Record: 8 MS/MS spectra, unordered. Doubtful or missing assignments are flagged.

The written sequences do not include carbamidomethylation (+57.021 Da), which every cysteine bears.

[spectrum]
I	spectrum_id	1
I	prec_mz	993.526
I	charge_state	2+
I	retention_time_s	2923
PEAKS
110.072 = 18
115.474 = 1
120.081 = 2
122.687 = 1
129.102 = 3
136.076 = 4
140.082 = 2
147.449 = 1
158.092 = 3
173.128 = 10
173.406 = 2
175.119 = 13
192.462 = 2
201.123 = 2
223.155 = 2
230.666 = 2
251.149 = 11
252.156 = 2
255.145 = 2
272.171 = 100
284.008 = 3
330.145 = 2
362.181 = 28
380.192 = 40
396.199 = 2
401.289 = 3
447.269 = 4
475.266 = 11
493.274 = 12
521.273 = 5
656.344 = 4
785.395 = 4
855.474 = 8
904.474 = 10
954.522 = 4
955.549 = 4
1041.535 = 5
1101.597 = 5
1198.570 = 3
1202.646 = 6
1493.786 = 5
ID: EIHLYQTFVVQLQDPR
Certainty: secure, 99%
Peak labels: 110.07 (Imm-H), 120.08 (Imm-F), 136.08 (Imm-Y), 158.09 (y1-NH3), 175.12 (y1), 223.16 (internal IH-CO), 251.15 (internal IH), 255.15 (y2-NH3), 272.17 (y2), 362.18 (b3-H2O), 380.19 (b3), 475.27 (b4-H2O), 493.27 (b4), 656.34 (b5), 855.47 (y7), 954.52 (y8), 1101.60 (y9), 1202.65 (y10), 1493.79 (y12)

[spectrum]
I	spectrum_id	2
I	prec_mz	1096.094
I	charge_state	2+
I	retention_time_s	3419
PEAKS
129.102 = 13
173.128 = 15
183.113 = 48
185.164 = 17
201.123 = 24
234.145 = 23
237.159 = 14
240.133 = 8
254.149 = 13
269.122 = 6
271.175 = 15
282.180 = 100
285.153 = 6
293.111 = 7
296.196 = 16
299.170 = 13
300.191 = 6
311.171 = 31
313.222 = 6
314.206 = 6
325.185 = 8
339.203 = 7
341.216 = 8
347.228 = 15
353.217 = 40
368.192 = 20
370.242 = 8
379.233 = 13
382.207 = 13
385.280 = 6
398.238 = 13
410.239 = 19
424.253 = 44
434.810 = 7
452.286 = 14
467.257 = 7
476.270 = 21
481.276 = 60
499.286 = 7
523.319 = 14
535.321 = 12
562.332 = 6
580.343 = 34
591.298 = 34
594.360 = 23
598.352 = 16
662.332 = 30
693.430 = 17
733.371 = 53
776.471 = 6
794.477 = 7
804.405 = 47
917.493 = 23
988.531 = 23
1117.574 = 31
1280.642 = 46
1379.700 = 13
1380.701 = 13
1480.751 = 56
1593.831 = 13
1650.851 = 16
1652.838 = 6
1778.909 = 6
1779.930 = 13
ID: VTVIGAGITVYEALAAADELSK
Certainty: secure, 99%
Peak labels: 129.10 (y1-H2O), 173.13 (a2), 183.11 (b2-H2O), 201.12 (b2), 234.15 (y2), 282.18 (b3-H2O), 293.11 (internal YE), 296.20 (internal TVI-H2O), 299.17 (internal IGAG), 300.19 (b3), 314.21 (internal TVI), 341.22 (internal VIGA), 347.23 (y3), 452.29 (b5-H2O), 476.27 (y4), 523.32 (b6-H2O), 580.34 (b7-H2O), 591.30 (y5), 598.35 (b7), 662.33 (y6), 693.43 (b8-H2O), 733.37 (y7), 794.48 (b9-H2O), 804.41 (y8), 917.49 (y9), 988.53 (y10), 1117.57 (y11), 1280.64 (y12), 1379.70 (y13), 1380.70 (y13 iso1), 1480.75 (y14), 1593.83 (y15), 1650.85 (y16), 1778.91 (y18)

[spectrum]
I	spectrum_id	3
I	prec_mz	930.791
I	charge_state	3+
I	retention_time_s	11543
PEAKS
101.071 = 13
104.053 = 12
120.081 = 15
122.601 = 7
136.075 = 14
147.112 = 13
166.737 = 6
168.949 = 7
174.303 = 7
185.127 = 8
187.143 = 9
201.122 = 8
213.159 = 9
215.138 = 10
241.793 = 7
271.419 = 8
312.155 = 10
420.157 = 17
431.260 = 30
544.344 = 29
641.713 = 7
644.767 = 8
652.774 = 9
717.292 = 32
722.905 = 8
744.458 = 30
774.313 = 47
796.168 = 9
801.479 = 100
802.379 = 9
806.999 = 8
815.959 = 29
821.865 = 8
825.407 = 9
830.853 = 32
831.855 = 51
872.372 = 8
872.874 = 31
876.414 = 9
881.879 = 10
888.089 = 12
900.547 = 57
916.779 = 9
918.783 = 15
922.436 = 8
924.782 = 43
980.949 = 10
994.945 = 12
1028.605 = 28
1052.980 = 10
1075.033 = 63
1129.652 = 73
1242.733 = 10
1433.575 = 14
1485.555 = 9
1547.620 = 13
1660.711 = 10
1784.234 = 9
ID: ITNDAREDEMEENLTQVGSILGNLK as its M+1 isotope
Certainty: probable, 90%
Peak labels: 101.07 (Imm-Q), 104.05 (Imm-M), 147.11 (y1), 187.14 (a2), 201.12 (internal SI), 215.14 (b2), 312.16 (b3-NH3), 431.26 (y4), 544.34 (y5), 652.77 (b11++), 717.29 (b12++), 744.46 (y7), 774.31 (b13++), 801.48 (y8), 830.85 (b14++), 872.37 (b15-H2O++), 872.87 (b15-NH3++), 900.55 (y9), 924.78 (parent-NH3+++), 994.95 (b17++), 1028.61 (y10), 1129.65 (y11), 1242.73 (y12), 1433.58 (b12), 1547.62 (b13), 1660.71 (b14)

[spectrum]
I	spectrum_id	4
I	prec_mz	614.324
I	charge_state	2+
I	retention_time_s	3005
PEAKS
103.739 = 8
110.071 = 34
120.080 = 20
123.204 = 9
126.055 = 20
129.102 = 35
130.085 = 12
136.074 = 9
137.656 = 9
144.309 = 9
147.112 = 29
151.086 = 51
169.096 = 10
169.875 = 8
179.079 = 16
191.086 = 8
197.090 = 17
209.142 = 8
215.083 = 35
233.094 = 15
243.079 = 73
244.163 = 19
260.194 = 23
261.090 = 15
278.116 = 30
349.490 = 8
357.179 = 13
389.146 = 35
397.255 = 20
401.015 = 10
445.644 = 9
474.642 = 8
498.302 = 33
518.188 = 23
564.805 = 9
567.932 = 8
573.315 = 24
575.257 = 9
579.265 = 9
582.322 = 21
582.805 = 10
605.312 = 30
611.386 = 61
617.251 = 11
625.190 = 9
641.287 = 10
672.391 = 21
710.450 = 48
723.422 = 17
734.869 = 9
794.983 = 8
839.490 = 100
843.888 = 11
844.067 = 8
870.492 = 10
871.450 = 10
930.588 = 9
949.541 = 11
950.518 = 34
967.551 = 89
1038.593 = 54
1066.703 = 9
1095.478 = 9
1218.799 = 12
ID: (ac)-M(ox)AQEVLTHLK
Certainty: secure, 99%
Peak labels: 110.07 (Imm-H), 129.10 (y1-H2O), 130.09 (y1-NH3), 147.11 (y1), 197.09 (b2-CH4SO), 233.09 (a2), 243.08 (b2-H2O), 260.19 (y2), 261.09 (b2), 389.15 (b3), 397.26 (y3), 498.30 (y4), 518.19 (b4), 582.32 (parent-CH4SO++), 605.31 (parent-H2O++), 611.39 (y5), 617.25 (b5), 710.45 (y6), 839.49 (y7), 949.54 (y8-H2O), 950.52 (y8-NH3), 967.55 (y8), 1038.59 (y9)

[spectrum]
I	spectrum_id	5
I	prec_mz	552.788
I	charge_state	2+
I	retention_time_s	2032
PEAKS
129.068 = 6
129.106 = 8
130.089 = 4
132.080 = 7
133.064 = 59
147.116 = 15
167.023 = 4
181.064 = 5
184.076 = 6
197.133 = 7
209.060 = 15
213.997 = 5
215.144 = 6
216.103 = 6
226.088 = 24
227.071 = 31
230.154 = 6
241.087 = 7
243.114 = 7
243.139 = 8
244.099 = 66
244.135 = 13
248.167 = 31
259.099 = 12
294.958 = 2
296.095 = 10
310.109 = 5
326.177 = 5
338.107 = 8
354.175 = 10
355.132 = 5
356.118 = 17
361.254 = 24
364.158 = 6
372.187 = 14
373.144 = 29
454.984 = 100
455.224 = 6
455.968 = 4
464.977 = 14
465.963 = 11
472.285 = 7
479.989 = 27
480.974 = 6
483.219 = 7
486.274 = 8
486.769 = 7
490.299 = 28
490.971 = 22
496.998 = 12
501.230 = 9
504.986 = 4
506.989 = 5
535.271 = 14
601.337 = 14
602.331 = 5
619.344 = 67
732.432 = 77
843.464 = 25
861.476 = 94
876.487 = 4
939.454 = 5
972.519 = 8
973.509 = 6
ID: NKEIEELTK as its M+1 isotope
Certainty: favoured, 65%
Competing matches: N(deam)KEIEELTK, outside chance, 10%
Peak labels for the first candidate: 230.15 (y2-H2O), 243.14 (b4++), 354.18 (b3-H2O), 372.19 (b3), 472.29 (y4-H2O), 486.27 (y8-H2O++), 486.77 (y8-NH3++), 972.52 (y8-NH3)

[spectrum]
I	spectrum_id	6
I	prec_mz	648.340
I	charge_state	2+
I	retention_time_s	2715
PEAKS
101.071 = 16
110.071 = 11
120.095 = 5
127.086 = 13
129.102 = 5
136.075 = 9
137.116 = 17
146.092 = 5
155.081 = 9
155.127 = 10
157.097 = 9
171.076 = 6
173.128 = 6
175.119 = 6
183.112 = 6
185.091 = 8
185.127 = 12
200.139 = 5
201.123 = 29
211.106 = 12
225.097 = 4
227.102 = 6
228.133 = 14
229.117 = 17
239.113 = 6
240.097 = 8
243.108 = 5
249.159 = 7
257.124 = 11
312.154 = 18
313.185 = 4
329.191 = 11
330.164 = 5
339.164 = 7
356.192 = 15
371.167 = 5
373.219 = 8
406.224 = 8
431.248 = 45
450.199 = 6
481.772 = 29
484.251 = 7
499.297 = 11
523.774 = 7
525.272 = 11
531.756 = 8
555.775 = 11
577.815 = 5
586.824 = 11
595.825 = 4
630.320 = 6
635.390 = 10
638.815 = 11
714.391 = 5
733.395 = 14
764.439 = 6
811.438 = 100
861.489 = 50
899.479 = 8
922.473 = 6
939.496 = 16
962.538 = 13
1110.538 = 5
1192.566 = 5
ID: LNQQPSQGLGPR as its M+1 isotope
Certainty: probable, 90%
Peak labels: 101.07 (Imm-Q), 175.12 (y1), 200.14 (a2), 211.11 (b2-NH3), 228.13 (b2), 329.19 (y3), 339.16 (b3-NH3), 356.19 (b3), 371.17 (internal NQQ), 406.22 (y8++), 484.25 (b4), 499.30 (y5), 525.27 (y10-H2O++), 714.39 (y7), 811.44 (y8), 922.47 (y9-NH3), 939.50 (y9)

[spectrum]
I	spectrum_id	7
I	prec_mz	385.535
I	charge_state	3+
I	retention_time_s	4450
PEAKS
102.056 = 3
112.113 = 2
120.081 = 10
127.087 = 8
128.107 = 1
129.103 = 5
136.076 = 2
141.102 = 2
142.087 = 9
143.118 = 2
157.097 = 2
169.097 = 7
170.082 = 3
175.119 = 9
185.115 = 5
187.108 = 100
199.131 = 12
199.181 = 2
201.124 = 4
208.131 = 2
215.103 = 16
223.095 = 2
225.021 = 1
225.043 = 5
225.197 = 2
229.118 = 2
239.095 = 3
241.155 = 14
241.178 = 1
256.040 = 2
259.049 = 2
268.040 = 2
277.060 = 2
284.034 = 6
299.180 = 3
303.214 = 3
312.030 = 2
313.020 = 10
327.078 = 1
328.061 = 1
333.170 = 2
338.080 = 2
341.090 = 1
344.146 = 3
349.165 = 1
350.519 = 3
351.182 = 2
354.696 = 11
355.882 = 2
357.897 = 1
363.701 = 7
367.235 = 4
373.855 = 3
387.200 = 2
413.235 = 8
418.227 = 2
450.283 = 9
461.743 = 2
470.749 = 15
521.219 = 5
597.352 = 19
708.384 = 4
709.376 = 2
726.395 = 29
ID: N(deam)VDVEFFKR
Certainty: secure, 99%
Peak labels: 102.06 (Imm-E), 120.08 (Imm-F), 175.12 (y1), 187.11 (a2), 201.12 (internal VE-CO), 215.10 (b2), 229.12 (internal VE), 299.18 (y4++), 303.21 (y2), 344.15 (internal DVE), 354.70 (y5-H2O++), 363.70 (y5++), 413.24 (y6++), 450.28 (y3), 461.74 (y7-H2O++), 470.75 (y7++), 597.35 (y4), 708.38 (y5-H2O), 726.40 (y5)

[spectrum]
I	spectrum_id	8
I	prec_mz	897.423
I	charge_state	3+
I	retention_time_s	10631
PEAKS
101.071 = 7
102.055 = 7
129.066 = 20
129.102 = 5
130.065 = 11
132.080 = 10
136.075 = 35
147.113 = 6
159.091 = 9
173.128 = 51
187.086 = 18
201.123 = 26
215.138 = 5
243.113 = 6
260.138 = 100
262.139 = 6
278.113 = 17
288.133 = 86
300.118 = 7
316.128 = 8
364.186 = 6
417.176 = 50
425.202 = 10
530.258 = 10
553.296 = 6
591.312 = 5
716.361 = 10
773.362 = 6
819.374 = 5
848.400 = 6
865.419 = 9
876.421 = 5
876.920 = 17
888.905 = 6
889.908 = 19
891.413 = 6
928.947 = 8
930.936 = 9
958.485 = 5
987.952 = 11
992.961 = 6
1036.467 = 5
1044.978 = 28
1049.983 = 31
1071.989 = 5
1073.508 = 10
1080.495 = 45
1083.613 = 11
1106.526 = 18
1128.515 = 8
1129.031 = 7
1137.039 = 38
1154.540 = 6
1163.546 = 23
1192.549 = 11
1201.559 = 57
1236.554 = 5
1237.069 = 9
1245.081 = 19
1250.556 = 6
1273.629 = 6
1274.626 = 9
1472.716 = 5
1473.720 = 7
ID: TWELANNMQEAQSIDEIYKYDK as its M+1 isotope
Certainty: probable, 90%
Peak labels: 101.07 (Imm-Q), 102.06 (Imm-E), 129.10 (y1-H2O), 136.08 (Imm-Y), 147.11 (y1), 159.09 (Imm-W), 173.13 (internal SI-CO), 201.12 (internal SI), 260.14 (a2), 262.14 (y2), 288.13 (b2), 316.13 (internal WE), 417.18 (b3), 425.20 (y3), 530.26 (b4), 553.30 (y4), 716.36 (y5), 865.42 (y14++), 891.41 (parent-NH3+++), 930.94 (y15++), 958.49 (y7), 987.95 (y16++), 1036.47 (y17-NH3++), 1044.98 (y17++), 1071.99 (y18-NH3++), 1073.51 (y8), 1080.50 (y18++), 1128.52 (y19-NH3++), 1137.04 (y19++), 1192.55 (y20-H2O++), 1201.56 (y20++), 1273.63 (y10), 1274.63 (y10 iso1), 1472.72 (y12), 1473.72 (y12 iso1)

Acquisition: Species: Homo sapiens. The proteins had been digested by trypsin. The spectra were recorded with HCD fragmentation.